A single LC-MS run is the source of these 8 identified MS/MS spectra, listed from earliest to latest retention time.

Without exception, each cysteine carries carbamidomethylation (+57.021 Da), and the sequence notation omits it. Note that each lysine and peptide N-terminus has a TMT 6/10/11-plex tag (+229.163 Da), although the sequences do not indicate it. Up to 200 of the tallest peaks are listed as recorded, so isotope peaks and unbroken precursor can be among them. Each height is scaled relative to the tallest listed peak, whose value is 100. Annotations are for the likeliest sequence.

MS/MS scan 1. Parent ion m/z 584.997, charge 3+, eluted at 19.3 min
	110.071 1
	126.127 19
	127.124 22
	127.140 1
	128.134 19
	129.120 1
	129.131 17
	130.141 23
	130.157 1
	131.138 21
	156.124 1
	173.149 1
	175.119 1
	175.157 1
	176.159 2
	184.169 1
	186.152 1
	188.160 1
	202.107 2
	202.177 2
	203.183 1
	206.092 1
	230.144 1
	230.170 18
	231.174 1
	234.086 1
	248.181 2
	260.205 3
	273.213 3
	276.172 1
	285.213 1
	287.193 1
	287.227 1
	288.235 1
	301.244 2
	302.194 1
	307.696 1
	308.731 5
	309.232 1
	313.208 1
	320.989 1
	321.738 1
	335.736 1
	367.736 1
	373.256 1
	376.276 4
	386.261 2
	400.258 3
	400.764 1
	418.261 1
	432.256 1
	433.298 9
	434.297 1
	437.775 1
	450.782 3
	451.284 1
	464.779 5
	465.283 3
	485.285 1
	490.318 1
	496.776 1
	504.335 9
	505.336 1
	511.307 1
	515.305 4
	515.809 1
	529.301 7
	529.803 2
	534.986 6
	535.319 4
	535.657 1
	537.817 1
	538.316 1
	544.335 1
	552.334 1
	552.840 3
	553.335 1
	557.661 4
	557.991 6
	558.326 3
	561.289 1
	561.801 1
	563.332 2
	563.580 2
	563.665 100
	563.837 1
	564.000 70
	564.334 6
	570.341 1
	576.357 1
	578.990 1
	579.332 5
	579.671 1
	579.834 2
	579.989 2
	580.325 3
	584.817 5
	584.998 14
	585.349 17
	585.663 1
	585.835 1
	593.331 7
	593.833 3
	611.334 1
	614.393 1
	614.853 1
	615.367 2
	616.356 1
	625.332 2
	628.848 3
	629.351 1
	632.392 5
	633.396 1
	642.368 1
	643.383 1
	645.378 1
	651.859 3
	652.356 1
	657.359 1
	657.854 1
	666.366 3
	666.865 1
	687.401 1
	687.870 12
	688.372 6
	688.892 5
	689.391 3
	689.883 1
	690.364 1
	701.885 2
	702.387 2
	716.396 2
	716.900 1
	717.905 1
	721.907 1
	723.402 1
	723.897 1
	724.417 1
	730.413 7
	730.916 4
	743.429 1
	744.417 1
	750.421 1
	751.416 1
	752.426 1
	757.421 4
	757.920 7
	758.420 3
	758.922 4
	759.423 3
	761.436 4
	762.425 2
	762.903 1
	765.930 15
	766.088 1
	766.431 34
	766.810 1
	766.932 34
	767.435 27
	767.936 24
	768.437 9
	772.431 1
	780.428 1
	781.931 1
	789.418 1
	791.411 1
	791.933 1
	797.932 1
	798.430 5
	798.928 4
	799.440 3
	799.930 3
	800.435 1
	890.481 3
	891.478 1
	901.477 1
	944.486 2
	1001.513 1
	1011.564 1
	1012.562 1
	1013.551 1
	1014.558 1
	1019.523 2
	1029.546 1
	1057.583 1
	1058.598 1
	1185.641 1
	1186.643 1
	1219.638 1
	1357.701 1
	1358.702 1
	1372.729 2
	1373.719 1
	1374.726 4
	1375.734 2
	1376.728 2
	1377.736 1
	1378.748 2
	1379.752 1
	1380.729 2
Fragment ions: 376.276 (y1), 433.298 (y2), 504.335 (y3), 632.392 (y4), 761.436 (y5), 890.481 (y6), 1019.523 (y7), 688.892 (y8²⁺), 367.736 (b2²⁺), 432.256 (b3²⁺), 496.776 (b4²⁺), 625.332 (b6²⁺), 615.367 (y4-NH3), 743.429 (y5-H2O), 744.417 (y5-NH3), 1001.513 (y7-H2O), 563.665 (parent-CH4SO³⁺), 578.990 (parent-H2O³⁺), 584.998 (parent³⁺), 230.170 (tag ion), 126.127 (reporter ion), 127.124 (reporter ion), 127.140 (reporter ion), 128.134 (reporter ion), 129.131 (reporter ion), 130.141 (reporter ion), 131.138 (reporter ion), 231.174 (tag ion+i), 505.336 (y3+i), 564.000 (parent-CH4SO³⁺+i), 564.334 (parent-CH4SO³⁺+2i), 633.396 (y4+i), 689.391 (y8²⁺+i), 891.478 (y6+i)
Leading candidate: M(+15.99)KEEEQAGK - 0.90
Measured neutral mass: 1751.969 Da

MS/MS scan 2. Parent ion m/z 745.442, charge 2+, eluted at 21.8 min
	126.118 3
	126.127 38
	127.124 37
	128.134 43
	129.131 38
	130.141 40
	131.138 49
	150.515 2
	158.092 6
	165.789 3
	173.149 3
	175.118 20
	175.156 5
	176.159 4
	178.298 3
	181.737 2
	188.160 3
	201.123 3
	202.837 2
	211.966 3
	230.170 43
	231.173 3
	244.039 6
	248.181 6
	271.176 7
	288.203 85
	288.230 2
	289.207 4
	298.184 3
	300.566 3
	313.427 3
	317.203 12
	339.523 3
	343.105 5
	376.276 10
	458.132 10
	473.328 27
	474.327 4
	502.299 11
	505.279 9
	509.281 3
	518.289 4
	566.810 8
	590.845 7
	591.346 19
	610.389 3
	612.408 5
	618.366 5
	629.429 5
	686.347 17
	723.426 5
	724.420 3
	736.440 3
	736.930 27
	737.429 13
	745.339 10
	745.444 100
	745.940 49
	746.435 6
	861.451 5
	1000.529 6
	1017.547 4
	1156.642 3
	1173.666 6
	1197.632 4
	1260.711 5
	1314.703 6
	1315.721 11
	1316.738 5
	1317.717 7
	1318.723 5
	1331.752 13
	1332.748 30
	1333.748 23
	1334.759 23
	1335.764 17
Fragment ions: 376.276 (y1), 473.328 (y2), 629.429 (y3), 1173.666 (y8), 317.203 (b1), 505.279 (b3), 618.366 (b4), 861.451 (b6), 1017.547 (b7), 509.281 (b7²⁺), 612.408 (y3-NH3), 1156.642 (y8-NH3), 1000.529 (b7-NH3), 736.440 (parent-H2O²⁺), 736.930 (parent-NH3²⁺), 745.444 (parent²⁺), 230.170 (tag ion), 126.118 (reporter ion), 126.127 (reporter ion), 127.124 (reporter ion), 128.134 (reporter ion), 129.131 (reporter ion), 130.141 (reporter ion), 131.138 (reporter ion), 231.173 (tag ion+i), 737.429 (parent-NH3²⁺+i), 745.940 (parent²⁺+i), 746.435 (parent²⁺+2i)
Leading candidate: STSLNERPK - 0.99
Measured neutral mass: 1488.869 Da

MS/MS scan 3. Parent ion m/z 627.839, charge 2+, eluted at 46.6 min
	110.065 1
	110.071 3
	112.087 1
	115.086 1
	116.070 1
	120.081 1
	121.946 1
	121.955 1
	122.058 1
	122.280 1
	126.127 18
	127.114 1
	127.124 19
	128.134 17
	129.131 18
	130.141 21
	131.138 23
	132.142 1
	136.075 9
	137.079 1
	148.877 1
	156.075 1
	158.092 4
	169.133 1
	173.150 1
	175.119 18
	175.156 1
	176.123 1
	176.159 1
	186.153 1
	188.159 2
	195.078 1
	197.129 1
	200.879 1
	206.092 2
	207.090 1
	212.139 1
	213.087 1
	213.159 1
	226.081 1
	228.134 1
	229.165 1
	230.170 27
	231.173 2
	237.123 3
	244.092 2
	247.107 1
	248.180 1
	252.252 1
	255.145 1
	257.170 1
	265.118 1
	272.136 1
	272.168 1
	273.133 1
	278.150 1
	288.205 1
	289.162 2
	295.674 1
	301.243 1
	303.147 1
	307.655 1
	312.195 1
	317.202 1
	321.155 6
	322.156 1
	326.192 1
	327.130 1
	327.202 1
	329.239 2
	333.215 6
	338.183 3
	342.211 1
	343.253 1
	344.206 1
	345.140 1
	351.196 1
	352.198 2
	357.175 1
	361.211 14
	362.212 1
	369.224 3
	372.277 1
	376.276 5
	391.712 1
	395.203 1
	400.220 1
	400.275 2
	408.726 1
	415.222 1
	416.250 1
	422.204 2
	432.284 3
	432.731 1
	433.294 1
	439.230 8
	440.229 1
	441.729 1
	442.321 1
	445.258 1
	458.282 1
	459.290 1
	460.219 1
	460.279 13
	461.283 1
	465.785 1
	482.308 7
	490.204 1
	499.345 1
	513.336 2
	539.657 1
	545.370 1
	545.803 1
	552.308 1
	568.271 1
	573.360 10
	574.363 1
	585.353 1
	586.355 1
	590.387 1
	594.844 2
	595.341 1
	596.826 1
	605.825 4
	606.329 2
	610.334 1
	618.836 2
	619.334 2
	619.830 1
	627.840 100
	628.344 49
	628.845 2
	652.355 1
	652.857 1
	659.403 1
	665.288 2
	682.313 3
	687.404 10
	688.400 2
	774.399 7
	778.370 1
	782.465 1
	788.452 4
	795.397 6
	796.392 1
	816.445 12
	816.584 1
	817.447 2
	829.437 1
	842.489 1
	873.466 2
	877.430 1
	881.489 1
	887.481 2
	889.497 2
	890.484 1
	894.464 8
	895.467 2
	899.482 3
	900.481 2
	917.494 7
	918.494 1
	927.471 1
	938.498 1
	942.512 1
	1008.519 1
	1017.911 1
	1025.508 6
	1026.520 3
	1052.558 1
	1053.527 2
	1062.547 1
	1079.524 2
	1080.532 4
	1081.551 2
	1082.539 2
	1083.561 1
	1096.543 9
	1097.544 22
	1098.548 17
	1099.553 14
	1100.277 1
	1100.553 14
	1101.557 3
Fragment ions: 175.119 (y1), 338.183 (y2), 439.230 (y3), 568.271 (y4), 682.313 (y5), 795.397 (y6), 894.464 (y7), 361.211 (b1), 460.279 (b2), 573.360 (b3), 687.404 (b4), 816.445 (b5), 917.494 (b6), 158.092 (y1-NH3), 321.155 (y2-NH3), 422.204 (y3-NH3), 665.288 (y5-NH3), 778.370 (y6-NH3), 877.430 (y7-NH3), 899.482 (b6-H2O), 1062.547 (b7-H2O), 333.215 (a1), 432.284 (a2), 545.370 (a3), 788.452 (a5), 889.497 (a6), 618.836 (parent-H2O²⁺), 627.840 (parent²⁺), 213.159 (VL internal), 226.081 (NE-H2O internal), 228.134 (LN internal), 237.123 (TY-CO internal), 244.092 (NE internal), 247.107 (TY-H2O internal), 265.118 (TY internal), 327.130 (NET-H2O internal), 327.202 (VLN internal), 345.140 (NET internal), 357.175 (LNE internal), 112.087 (R-NH3 immonium), 136.075 (Y immonium), 230.170 (tag ion), 126.127 (reporter ion), 127.124 (reporter ion), 128.134 (reporter ion), 129.131 (reporter ion), 130.141 (reporter ion), 131.138 (reporter ion), 132.142 (reporter ion+i), 137.079 (Y immonium+i), 176.123 (y1+i), 231.173 (tag ion+i), 322.156 (y2-NH3+i), 362.212 (b1+i), 440.229 (y3+i), 461.283 (b2+i), 574.363 (b3+i), 619.334 (parent-H2O²⁺+i), 619.830 (parent-H2O²⁺+2i), 628.344 (parent²⁺+i), 628.845 (parent²⁺+2i), 817.447 (b5+i), 895.467 (y7+i), 900.481 (b6-H2O+i), 918.494 (b6+i)
Leading candidate: MVLNETYR - 0.99
Measured neutral mass: 1253.663 Da

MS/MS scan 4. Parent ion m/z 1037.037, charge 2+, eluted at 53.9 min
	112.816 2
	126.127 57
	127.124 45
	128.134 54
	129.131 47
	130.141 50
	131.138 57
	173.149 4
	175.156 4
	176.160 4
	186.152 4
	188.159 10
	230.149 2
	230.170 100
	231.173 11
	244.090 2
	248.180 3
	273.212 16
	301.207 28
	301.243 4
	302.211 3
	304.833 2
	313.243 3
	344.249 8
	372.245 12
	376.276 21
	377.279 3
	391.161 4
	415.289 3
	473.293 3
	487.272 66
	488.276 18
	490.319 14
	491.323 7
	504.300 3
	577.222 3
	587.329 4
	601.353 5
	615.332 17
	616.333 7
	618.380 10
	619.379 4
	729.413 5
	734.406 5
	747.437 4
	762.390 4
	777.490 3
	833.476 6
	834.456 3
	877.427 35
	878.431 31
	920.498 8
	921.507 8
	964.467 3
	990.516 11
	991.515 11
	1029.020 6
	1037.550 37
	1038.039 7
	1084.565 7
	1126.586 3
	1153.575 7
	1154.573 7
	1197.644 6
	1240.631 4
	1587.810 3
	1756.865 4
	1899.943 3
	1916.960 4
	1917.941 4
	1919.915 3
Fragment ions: 376.276 (y1), 490.319 (y2), 618.380 (y3), 833.476 (y5), 920.498 (y6), 301.207 (b1), 372.245 (b2), 487.272 (b3), 615.332 (b4), 877.427 (b6), 990.516 (b7), 1153.575 (b8), 473.293 (y2-NH3), 601.353 (y3-NH3), 729.413 (y4-NH3), 273.212 (a1), 344.249 (a2), 391.161 (DQF internal), 230.170 (tag ion), 126.127 (reporter ion), 127.124 (reporter ion), 128.134 (reporter ion), 129.131 (reporter ion), 130.141 (reporter ion), 131.138 (reporter ion), 231.173 (tag ion+i), 302.211 (b1+i), 377.279 (y1+i), 488.276 (b3+i), 491.323 (y2+i), 616.333 (b4+i), 619.379 (y3+i), 878.431 (b6+i), 921.507 (y6+i), 991.515 (b7+i), 1154.573 (b8+i)
Leading candidate: AADQFDLYSSQQNK - 0.99
Measured neutral mass: 2072.059 Da

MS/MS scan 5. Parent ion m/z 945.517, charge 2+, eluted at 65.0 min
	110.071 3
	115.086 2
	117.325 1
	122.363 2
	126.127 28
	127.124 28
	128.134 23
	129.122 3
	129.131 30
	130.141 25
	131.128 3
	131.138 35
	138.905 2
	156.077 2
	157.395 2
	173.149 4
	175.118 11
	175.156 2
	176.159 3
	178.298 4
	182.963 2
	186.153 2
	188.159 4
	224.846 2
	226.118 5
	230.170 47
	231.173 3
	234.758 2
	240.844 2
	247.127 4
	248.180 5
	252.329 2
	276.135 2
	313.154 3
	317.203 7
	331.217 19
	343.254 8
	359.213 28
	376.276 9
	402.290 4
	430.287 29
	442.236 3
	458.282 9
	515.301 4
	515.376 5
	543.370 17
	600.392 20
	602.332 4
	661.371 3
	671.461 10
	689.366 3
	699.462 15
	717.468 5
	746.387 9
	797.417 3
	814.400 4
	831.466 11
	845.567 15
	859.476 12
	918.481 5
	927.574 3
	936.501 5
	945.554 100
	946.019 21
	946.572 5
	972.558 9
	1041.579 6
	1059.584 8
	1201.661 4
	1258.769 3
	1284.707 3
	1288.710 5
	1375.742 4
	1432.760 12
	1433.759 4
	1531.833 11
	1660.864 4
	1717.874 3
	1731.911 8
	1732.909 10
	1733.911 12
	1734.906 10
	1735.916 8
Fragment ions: 175.118 (y1), 918.481 (y8), 1201.661 (y11), 1288.710 (y12), 1375.742 (y13), 1432.760 (y14), 1531.833 (y15), 359.213 (b1), 458.282 (b2), 515.301 (b3), 602.332 (b4), 689.366 (b5), 746.387 (b6), 859.476 (b7), 972.558 (b8), 1059.584 (b9), 1284.707 (b11), 442.236 (y4-NH3), 1041.579 (b9-H2O), 331.217 (a1), 430.287 (a2), 661.371 (a5), 936.501 (parent-H2O²⁺), 226.118 (PQ internal), 276.135 (QF internal), 313.154 (SPQ internal), 230.170 (tag ion), 126.127 (reporter ion), 127.124 (reporter ion), 128.134 (reporter ion), 129.131 (reporter ion), 130.141 (reporter ion), 131.138 (reporter ion), 231.173 (tag ion+i), 1433.759 (y14+i)
Leading candidate: EVGSSGLLSPQFQGVR - 0.99
Measured neutral mass: 1889.019 Da

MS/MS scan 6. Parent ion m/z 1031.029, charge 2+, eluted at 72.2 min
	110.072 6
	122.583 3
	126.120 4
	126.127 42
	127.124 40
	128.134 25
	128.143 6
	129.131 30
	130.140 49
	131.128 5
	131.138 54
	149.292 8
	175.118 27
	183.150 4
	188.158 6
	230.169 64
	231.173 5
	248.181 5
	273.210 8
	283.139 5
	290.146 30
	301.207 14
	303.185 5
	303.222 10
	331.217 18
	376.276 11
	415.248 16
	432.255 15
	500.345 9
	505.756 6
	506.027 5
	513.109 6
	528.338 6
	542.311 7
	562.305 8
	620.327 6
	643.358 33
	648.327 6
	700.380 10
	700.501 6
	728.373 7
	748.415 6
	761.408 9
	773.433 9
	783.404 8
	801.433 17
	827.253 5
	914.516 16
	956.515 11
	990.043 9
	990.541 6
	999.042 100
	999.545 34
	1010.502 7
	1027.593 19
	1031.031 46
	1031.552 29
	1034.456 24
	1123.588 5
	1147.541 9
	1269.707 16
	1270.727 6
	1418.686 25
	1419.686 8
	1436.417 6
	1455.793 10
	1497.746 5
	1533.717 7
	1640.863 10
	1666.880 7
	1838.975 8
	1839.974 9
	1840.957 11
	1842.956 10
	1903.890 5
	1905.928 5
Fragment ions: 175.118 (y1), 290.146 (y2), 1034.456 (y9), 1147.541 (y10), 1418.686 (y13), 1533.717 (y14), 301.207 (b1), 415.248 (b2), 528.338 (b3), 643.358 (b4), 700.380 (b5), 801.433 (b6), 914.516 (b7), 1027.593 (b8), 273.210 (a1), 500.345 (a3), 773.433 (a6), 1031.031 (parent²⁺), 230.169 (tag ion), 126.120 (reporter ion), 126.127 (reporter ion), 127.124 (reporter ion), 128.134 (reporter ion), 129.131 (reporter ion), 130.140 (reporter ion), 131.138 (reporter ion), 231.173 (tag ion+i), 1419.686 (y13+i)
Leading candidate: ANLDGTILPIATCSDDR - 0.99
Measured neutral mass: 2060.043 Da
Probably mixed in: TM(+15.99)QGEGPQLLLSEAVSR (2+, m/z 1031.04): 432.255 (y4), 648.327 (y6), 761.408 (y7), 1269.707 (y12)

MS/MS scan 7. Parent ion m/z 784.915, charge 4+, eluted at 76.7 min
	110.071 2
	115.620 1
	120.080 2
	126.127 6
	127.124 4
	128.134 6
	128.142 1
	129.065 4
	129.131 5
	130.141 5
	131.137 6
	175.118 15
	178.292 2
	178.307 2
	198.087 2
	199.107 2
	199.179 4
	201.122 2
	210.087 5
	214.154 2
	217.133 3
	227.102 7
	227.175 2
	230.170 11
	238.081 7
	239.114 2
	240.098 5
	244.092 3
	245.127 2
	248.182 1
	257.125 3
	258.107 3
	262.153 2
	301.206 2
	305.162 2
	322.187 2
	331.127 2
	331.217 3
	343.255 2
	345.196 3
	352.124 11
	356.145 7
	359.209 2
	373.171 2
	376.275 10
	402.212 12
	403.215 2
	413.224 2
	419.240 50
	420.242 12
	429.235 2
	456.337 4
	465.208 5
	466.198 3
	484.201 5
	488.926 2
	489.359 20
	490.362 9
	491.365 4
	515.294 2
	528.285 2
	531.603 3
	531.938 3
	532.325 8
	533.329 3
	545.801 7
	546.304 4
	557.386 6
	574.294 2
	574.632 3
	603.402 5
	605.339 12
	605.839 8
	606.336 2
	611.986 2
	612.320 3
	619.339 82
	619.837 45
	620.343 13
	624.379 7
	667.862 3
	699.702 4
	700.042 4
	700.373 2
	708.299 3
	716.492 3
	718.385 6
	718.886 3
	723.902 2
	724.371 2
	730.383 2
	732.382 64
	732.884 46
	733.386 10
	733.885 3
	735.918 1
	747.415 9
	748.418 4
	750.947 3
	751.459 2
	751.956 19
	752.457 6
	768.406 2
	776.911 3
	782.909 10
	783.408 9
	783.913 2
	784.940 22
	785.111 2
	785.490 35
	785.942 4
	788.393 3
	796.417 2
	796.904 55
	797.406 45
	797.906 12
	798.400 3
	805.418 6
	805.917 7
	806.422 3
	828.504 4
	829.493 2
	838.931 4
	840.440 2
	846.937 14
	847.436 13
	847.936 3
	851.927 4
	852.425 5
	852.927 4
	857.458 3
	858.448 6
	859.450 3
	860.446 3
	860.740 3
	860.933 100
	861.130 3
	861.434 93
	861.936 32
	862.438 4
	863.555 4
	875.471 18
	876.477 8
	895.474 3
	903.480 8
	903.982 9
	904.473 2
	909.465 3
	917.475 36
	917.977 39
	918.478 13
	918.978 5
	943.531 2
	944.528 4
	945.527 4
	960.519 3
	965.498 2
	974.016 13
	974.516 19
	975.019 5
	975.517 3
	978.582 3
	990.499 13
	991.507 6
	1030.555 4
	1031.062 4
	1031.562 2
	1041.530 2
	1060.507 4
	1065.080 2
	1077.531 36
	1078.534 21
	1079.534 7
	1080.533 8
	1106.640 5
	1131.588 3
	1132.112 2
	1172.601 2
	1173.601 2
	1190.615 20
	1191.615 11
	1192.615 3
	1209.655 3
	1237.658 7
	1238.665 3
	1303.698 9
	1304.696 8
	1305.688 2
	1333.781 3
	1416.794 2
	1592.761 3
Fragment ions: 175.118 (y1), 322.187 (y2), 419.240 (y3), 532.325 (y4), 747.415 (y6), 875.471 (y7), 990.499 (y8), 1077.531 (y9), 1190.615 (y10), 1303.698 (y11), 1416.794 (y12), 331.217 (b1), 624.379 (b3), 345.196 (b7³⁺), 545.801 (b8²⁺), 1237.658 (b9), 619.339 (b9²⁺), 413.224 (b9³⁺), 667.862 (b10²⁺), 732.382 (b11²⁺), 796.904 (b12²⁺), 531.603 (b12³⁺), 860.933 (b13²⁺), 574.294 (b13³⁺), 917.475 (b14²⁺), 611.986 (b14³⁺), 974.016 (b15²⁺), 1030.555 (b16²⁺), 1131.588 (b18²⁺), 305.162 (y2-NH3), 402.212 (y3-NH3), 515.294 (y4-NH3), 730.383 (y6-NH3), 857.458 (y7-H2O), 858.448 (y7-NH3), 429.235 (y7-H2O²⁺), 1060.507 (y9-NH3), 1172.601 (y10-H2O), 788.393 (b12-NH3²⁺), 851.927 (b13-H2O²⁺), 852.425 (b13-NH3²⁺), 965.498 (b15-NH3²⁺), 199.107 (PE-CO internal), 199.179 (LL-CO internal), 201.122 (LS internal), 217.133 (FP-CO internal), 227.102 (PE internal), 227.175 (LL internal), 240.098 (EQ-H2O internal), 244.092 (DQ internal), 245.127 (FP internal), 257.125 (QQ internal), 258.107 (EQ internal), 331.127 (SDQ internal), 356.145 (PEE internal), 484.201 (PEEQ internal), 110.071 (H immonium), 120.080 (F immonium), 230.170 (tag ion), 126.127 (reporter ion), 127.124 (reporter ion), 128.134 (reporter ion), 128.142 (reporter ion), 129.131 (reporter ion), 130.141 (reporter ion), 131.137 (reporter ion), 403.215 (y3-NH3+i), 420.242 (y3+i), 531.938 (b12³⁺+i), 533.329 (y4+i), 546.304 (b8²⁺+i), 574.632 (b13³⁺+i), 612.320 (b14³⁺+i), 619.837 (b9²⁺+i), 620.343 (b9²⁺+2i), 732.884 (b11²⁺+i), 733.386 (b11²⁺+2i), 733.885 (b11²⁺+3i), 748.418 (y6+i), 797.406 (b12²⁺+i), 797.906 (b12²⁺+2i), 852.927 (b13-NH3²⁺+i), 859.450 (y7-NH3+i), 860.446 (y7-NH3+2i), 861.434 (b13²⁺+i), 861.936 (b13²⁺+2i), 862.438 (b13²⁺+3i), 876.477 (y7+i), 917.977 (b14²⁺+i), 918.478 (b14²⁺+2i), 918.978 (b14²⁺+3i), 974.516 (b15²⁺+i), 975.019 (b15²⁺+2i), 975.517 (b15²⁺+3i), 991.507 (y8+i), 1031.062 (b16²⁺+i), 1031.562 (b16²⁺+2i), 1078.534 (y9+i), 1079.534 (y9+2i), 1080.533 (y9+3i), 1173.601 (y10-H2O+i), 1191.615 (y10+i), 1192.615 (y10+2i), 1238.665 (b9+i), 1304.696 (y11+i), 1305.688 (y11+2i)
Leading candidate: THRPPQSGFPEEQLLLSDQQSLPFR - 0.99
Measured neutral mass: 3135.631 Da

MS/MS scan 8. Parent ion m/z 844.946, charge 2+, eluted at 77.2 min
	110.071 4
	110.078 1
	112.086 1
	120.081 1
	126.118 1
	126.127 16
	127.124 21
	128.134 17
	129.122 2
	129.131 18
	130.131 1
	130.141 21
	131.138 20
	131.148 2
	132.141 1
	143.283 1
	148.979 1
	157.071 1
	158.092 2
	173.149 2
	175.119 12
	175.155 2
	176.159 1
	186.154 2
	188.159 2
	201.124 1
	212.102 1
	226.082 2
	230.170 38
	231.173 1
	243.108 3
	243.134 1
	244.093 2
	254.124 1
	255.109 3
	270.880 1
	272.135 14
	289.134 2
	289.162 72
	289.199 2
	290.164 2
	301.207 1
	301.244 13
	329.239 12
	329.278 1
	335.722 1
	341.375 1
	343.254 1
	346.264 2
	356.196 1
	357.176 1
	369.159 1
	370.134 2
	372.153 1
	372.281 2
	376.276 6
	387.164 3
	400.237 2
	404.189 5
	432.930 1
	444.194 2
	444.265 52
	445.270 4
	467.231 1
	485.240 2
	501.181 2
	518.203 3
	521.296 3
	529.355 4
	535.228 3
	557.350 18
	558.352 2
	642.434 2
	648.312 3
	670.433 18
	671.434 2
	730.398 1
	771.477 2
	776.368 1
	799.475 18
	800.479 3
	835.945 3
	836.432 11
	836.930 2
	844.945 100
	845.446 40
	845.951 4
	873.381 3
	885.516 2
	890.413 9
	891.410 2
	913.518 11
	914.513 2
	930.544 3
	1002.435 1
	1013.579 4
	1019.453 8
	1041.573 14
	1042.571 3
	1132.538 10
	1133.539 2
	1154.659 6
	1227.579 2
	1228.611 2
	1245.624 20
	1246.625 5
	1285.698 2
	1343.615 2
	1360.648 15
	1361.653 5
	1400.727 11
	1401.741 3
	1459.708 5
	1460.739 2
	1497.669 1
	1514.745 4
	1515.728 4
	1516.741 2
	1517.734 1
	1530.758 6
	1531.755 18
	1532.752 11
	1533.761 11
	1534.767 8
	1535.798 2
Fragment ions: 175.119 (y1), 289.162 (y2), 404.189 (y3), 535.228 (y4), 648.312 (y5), 776.368 (y6), 890.413 (y7), 1019.453 (y8), 1132.538 (y9), 1245.624 (y10), 1360.648 (y11), 329.239 (b1), 444.265 (b2), 557.350 (b3), 670.433 (b4), 799.475 (b5), 913.518 (b6), 1041.573 (b7), 1154.659 (b8), 1285.698 (b9), 1400.727 (b10), 158.092 (y1-NH3), 272.135 (y2-NH3), 387.164 (y3-NH3), 518.203 (y4-NH3), 873.381 (y7-NH3), 1002.435 (y8-NH3), 1343.615 (y11-NH3), 301.244 (a1), 529.355 (a3), 642.434 (a4), 771.477 (a5), 1013.579 (a7), 835.945 (parent-H2O²⁺), 836.432 (parent-NH3²⁺), 844.945 (parent²⁺), 226.082 (EN-H2O internal), 243.108 (NQ internal), 243.134 (LE internal), 244.093 (EN internal), 357.176 (LEN internal), 372.153 (ENQ internal), 112.086 (R-NH3 immonium), 230.170 (tag ion), 126.118 (reporter ion), 126.127 (reporter ion), 127.124 (reporter ion), 128.134 (reporter ion), 129.131 (reporter ion), 130.131 (reporter ion), 130.141 (reporter ion), 131.138 (reporter ion), 131.148 (reporter ion), 132.141 (reporter ion+i), 231.173 (tag ion+i), 290.164 (y2+i), 445.270 (b2+i), 558.352 (b3+i), 671.434 (b4+i), 800.479 (b5+i), 836.930 (parent-NH3²⁺+i), 845.446 (parent²⁺+i), 845.951 (parent²⁺+2i), 891.410 (y7+i), 914.513 (b6+i), 1042.571 (b7+i), 1133.539 (y9+i), 1246.625 (y10+i), 1361.653 (y11+i), 1401.741 (b10+i)
Leading candidate: VDILENQLMDNR - 0.99
Measured neutral mass: 1687.877 Da

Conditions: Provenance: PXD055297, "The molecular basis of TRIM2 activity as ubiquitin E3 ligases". The study's record names Homo sapiens and Mus musculus. Conditions of this sample: method: TMT isobaric labelling, high pH reversed-phase fractionation, nanoLC-MS/MS DDA; fraction: fraction 11. Digestion enzyme: trypsin. Fragmentation: HCD.